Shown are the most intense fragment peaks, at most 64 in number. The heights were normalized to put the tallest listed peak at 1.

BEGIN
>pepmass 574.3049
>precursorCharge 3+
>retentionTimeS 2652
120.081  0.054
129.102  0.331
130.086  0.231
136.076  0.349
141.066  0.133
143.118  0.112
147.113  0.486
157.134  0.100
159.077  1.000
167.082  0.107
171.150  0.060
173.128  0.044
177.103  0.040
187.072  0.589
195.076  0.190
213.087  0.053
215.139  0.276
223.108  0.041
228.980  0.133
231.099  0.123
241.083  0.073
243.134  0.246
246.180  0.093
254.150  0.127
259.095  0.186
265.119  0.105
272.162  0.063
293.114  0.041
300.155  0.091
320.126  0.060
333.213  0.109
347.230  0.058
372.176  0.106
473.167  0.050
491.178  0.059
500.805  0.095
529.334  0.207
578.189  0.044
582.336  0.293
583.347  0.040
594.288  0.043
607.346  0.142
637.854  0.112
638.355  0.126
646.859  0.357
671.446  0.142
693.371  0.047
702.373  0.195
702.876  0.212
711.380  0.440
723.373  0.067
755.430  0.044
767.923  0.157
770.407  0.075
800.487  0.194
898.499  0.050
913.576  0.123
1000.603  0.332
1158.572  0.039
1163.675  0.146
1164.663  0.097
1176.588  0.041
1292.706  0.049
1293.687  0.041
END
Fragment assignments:
* 147.11 = y1 +K
* 246.18 = y2 +V
* 333.21 = y3 +S
* 671.45 = y6 +KPI
* 800.49 = y7 +E
* 913.58 = y8 +I
* 1000.60 = y9 +S
* 500.81 = y9^2
* 1163.68 = y10 +Y
* 582.34 = y10^2
* 1292.71 = y11 +E
* 646.86 = y11^2
* 711.38 = y12^2 +E
* 767.92 = y13^2 +L
* 187.07 = b2 +DA
* 300.16 = b3 +L
* 129.10 = y1-H2O
* 130.09 = y1-NH3
* 215.14 = y4-NH3^2
* 637.85 = y11-H2O^2
* 702.37 = y12-H2O^2
* 159.08 = a2
* 272.16 = a3
* 243.13 = LE internal
* 265.12 = EY-CO internal
* 293.11 = EY internal
* 372.18 = LEE internal
* 136.08 = imm. Y
* 638.36 = y11-H2O^2 iso1
* 702.88 = y12-H2O^2 iso1
Interpretation: DALEEYSIEKPISVK (0.99)
Modified residues: none; Molecular formula: C77H125N17O27; Precursor mass error: -0.1 ppm; Bonds covered: 11 of 14; Measured neutral mass: 1719.893 Da

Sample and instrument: Experimental condition: organism: Metallosphaera javensis; material: whole cells; treatment: none (host monoculture). Cleaved with trypsin. Instrument: Orbitrap Exploris 480 (fragmentation by HCD).